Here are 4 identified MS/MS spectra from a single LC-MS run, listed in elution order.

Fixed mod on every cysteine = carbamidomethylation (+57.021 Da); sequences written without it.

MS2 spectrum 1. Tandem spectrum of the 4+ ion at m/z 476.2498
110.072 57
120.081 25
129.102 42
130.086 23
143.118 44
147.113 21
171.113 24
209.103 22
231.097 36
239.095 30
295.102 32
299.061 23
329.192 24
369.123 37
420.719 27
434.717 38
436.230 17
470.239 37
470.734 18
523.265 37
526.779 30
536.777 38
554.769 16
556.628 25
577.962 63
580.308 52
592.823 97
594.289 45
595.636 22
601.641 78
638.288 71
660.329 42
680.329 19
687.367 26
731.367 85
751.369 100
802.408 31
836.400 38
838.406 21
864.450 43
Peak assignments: 110.072 -> H immonium | 129.102 -> y1-H2O | 130.086 -> y1-NH3 | 143.118 -> a2 | 147.113 -> y1 | 171.113 -> b2 | 536.777 -> y10^2+ | 577.962 -> y16^3+ | 594.289 -> y11^2+ | 601.641 -> y17^3+ | 680.329 -> y6 | 687.367 -> y7-CH4SO | 751.369 -> y7 | 864.450 -> y8
Leading candidate: VATSRISDAHLADTM(+15.99)IGK
Match probability: 90%

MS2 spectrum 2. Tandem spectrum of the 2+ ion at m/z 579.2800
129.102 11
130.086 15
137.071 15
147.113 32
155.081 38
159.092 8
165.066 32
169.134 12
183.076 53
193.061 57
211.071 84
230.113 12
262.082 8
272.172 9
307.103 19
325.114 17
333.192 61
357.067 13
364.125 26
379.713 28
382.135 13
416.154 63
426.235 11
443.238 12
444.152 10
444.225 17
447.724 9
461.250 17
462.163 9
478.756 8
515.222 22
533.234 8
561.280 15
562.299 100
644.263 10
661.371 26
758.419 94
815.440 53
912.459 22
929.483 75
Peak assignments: 129.102 -> y1-H2O | 130.086 -> y1-NH3 | 147.113 -> y1 | 155.081 -> GP internal | 159.092 -> W immonium | 211.071 -> b2-H2O | 230.113 -> TQ internal | 325.114 -> b3-H2O | 333.192 -> y2 | 379.713 -> y6^2+ | 382.135 -> b4-H2O | 426.235 -> PVTQ internal | 443.238 -> y3-H2O | 444.225 -> y3-NH3 | 461.250 -> y3 | 562.299 -> y4 | 661.371 -> y5 | 758.419 -> y6 | 815.440 -> y7 | 912.459 -> y8-NH3 | 929.483 -> y8
Leading candidate: (+42.01)-EGNGPVTQWK
Match probability: 90%

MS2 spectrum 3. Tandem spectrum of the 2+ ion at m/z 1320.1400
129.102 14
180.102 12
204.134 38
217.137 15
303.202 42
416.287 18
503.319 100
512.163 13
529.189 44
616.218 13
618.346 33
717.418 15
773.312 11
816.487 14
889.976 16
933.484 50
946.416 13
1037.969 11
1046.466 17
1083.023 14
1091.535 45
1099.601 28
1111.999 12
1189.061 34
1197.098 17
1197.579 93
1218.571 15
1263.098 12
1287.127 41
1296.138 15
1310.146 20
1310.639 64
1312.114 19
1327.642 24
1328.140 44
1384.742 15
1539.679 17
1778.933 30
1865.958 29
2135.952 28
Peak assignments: 129.102 -> y1-H2O | 204.134 -> y2 | 217.137 -> a2 | 303.202 -> y3 | 416.287 -> y4 | 503.319 -> y5 | 529.189 -> PDSND internal | 616.218 -> PDSNDS internal | 618.346 -> y6 | 717.418 -> y7 | 773.312 -> b7 | 816.487 -> y8 | 889.976 -> y17^2+ | 933.484 -> y18^2+ | 1083.023 -> y21-NH3^2+ | 1091.535 -> y21^2+ | 1099.601 -> y11 | 1111.999 -> b21^2+ | 1189.061 -> y23-NH3^2+ | 1197.579 -> y23^2+ | 1263.098 -> y24^2+ | 1310.639 -> p-H2O^2+ | 1384.742 -> y13 | 1539.679 -> b14 | 1778.933 -> y17 | 1865.958 -> y18 | 2135.952 -> b20
Leading candidate: IMPDSNDSPPAEREPGEVVDSLVGK selected as M+1
Match probability: 90%

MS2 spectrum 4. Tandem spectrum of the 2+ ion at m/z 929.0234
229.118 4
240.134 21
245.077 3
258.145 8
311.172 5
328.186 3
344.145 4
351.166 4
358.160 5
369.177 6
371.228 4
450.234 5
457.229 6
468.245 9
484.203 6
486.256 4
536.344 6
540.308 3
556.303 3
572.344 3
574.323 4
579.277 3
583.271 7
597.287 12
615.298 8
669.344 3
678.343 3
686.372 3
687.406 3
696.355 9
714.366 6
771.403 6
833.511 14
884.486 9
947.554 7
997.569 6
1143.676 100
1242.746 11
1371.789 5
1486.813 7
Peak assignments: 229.118 -> LD internal | 240.134 -> b3-H2O | 245.077 -> DQ(+0.98) internal | 258.145 -> b3 | 311.172 -> PVN internal | 328.186 -> VLD internal | 344.145 -> DQ(+0.98)V internal | 358.160 -> LDQ(+0.98) internal | 371.228 -> b4 | 457.229 -> VLDQ(+0.98) internal | 468.245 -> b5-H2O | 486.256 -> b5 | 536.344 -> y4 | 572.344 -> y10^2+ | 574.323 -> PSLYL internal | 597.287 -> b6-H2O | 615.298 -> b6 | 686.372 -> a7 | 687.406 -> PSLYLI internal | 696.355 -> b7-H2O | 714.366 -> b7 | 833.511 -> y7 | 947.554 -> y8 | 1143.676 -> y10 | 1242.746 -> y11 | 1371.789 -> y12 | 1486.813 -> y13
Leading candidate: GTVLDQ(+0.98)VPVNPSLYLIK
Match probability: 99%

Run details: Origin (species): Homo sapiens. Enzyme: trypsin. Note that fragmentation was by HCD.